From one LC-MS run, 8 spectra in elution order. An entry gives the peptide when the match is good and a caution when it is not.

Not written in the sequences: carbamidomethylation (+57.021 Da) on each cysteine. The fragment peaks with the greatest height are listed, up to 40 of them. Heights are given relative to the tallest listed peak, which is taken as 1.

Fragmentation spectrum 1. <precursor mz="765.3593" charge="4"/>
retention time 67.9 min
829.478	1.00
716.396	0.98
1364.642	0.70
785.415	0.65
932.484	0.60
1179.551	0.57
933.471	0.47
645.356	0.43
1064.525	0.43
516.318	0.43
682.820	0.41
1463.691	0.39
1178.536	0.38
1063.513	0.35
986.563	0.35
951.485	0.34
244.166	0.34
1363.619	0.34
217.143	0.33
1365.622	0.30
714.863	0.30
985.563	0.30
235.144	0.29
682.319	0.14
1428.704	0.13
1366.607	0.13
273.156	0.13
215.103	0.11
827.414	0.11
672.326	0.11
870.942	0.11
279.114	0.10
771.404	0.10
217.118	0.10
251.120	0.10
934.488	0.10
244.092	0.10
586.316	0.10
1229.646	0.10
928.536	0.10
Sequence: VYYSNENDGFEAQISDFKGYNQDKVK 60%
What each peak is: 933.471 is y8-H2O, 951.485 is y8, 714.863 is y12^2+, 235.144 is a2, 1428.704 is y12, 870.942 is y15^2+, 771.404 is y13^2+

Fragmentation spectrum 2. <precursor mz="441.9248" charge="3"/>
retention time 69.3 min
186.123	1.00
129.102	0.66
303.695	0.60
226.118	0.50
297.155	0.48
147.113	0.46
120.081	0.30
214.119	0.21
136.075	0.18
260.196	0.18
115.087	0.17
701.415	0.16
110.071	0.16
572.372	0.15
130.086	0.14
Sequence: NVPQALENVVIK 90%
Chemical formula: C59H102N16O18
Precursor error: -2.4 ppm
What each peak is: 186.123 is a2, 129.102 is y1-H2O, 226.118 is internal PQ, 297.155 is internal PQA, 147.113 is y1, 214.119 is b2, 260.196 is y2, 701.415 is y6, 572.372 is y5, 130.086 is y1-NH3

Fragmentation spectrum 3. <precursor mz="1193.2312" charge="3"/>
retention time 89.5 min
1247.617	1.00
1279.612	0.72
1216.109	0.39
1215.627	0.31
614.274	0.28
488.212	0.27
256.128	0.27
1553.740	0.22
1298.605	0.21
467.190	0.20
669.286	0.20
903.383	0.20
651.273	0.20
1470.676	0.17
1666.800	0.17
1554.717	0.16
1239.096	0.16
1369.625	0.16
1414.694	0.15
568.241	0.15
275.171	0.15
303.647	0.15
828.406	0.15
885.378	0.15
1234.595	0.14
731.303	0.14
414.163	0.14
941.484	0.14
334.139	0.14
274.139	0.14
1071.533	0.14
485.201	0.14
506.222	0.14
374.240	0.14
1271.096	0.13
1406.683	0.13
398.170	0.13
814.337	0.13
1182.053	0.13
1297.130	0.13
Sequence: TATYSYYAVPVAGSSDTLLM[Oxidation]TAYM[Oxidation]TNRNEVAGK 60%
What each peak is: 1247.617 is y24-CH4SO^2+, 1279.612 is y24^2+, 256.128 is b3-H2O, 1553.740 is y14-CH4SO, 1298.605 is y11, 669.286 is b6-H2O, 903.383 is b8-H2O, 275.171 is y3, 414.163 is internal YSY, 274.139 is b3, 485.201 is internal SYYA, 506.222 is b5-H2O, 374.240 is y4, 1271.096 is y24-NH3^2+, 398.170 is internal YYA

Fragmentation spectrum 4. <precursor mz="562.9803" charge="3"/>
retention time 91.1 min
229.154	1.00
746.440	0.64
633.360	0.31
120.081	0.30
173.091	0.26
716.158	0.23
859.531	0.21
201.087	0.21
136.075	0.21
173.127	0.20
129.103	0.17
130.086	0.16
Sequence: AEALDNITILTNVATK 90%
Chemical formula: C73H127N19O26
Precursor error: -0.5 ppm
What each peak is: 746.440 is y7, 633.360 is y6, 173.091 is a2, 859.531 is y8, 201.087 is b2, 129.103 is y1-H2O, 130.086 is y1-NH3

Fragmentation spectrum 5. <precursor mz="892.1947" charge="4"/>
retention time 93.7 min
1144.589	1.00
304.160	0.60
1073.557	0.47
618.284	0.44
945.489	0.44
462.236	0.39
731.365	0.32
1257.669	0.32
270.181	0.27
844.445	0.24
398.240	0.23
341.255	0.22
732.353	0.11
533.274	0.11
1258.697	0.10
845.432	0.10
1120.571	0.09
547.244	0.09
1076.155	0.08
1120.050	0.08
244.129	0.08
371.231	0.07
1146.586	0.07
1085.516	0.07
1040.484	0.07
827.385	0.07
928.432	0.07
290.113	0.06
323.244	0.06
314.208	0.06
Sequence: VKLTSDAQTGHQMTYQEFDKIAQTLIAQDER 90%
Chemical formula: C153H245N43O53S
Precursor error: -0.6 ppm
What each peak is: 1144.589 is y10, 304.160 is y2, 1073.557 is y9, 618.284 is y5, 945.489 is y8, 731.365 is y6, 1257.669 is y11, 844.445 is y7, 341.255 is b3, 1120.571 is b11-H2O, 547.244 is y4, 244.129 is internal DK, 323.244 is b3-H2O

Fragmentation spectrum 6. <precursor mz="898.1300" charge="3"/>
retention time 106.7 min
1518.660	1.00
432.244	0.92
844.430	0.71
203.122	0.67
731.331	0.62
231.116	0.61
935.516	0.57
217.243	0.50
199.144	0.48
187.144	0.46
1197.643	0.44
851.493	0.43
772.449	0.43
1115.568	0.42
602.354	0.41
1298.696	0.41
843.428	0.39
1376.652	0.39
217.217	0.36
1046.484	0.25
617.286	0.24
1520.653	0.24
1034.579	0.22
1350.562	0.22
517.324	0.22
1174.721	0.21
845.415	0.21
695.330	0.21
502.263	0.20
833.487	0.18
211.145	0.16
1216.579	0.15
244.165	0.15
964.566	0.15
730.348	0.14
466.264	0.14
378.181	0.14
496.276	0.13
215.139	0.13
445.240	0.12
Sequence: LPGLDLKNPIIPASGCFGFGQEYAK 90%
Chemical formula: C124H190N30O35S
Precursor error: -1.8 ppm
What each peak is: 1518.660 is y14, 851.493 is b8, 1046.484 is y9, 1350.562 is y12, 1174.721 is b11, 695.330 is y6, 833.487 is b8-H2O, 211.145 is b2, 466.264 is b9-NH3^2+, 496.276 is b5

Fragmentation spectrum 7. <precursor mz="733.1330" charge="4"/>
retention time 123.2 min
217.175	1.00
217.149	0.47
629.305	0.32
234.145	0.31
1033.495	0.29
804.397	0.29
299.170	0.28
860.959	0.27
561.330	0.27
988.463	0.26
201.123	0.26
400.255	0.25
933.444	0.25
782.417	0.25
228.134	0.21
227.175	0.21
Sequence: KEVKPEKIYDTFLEYLENEVLDSK 60%
What each peak is: 234.145 is y2, 804.397 is y7, 860.959 is b14^2+, 561.330 is y5, 933.444 is y8

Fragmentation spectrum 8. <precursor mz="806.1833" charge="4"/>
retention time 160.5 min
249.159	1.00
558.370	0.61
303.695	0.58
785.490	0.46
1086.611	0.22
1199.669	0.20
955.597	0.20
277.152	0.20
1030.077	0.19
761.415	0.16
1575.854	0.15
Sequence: LYSLNDMDVLLEIKDFLDEGLNIAAIKR 60%
What each peak is: 249.159 is a2, 558.370 is y5, 785.490 is y7, 1199.669 is y11, 955.597 is y9, 277.152 is b2

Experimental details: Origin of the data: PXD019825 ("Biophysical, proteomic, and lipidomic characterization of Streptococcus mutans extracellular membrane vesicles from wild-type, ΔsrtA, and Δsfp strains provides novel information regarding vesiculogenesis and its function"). Species sampled: Streptococcus mutans serotype C. The sample: material: cytoplasmic membrane; medium: Terleckyj defined medium; genotype: sfp deletion. Proteolysis: trypsin. The instrument was Q Exactive HF.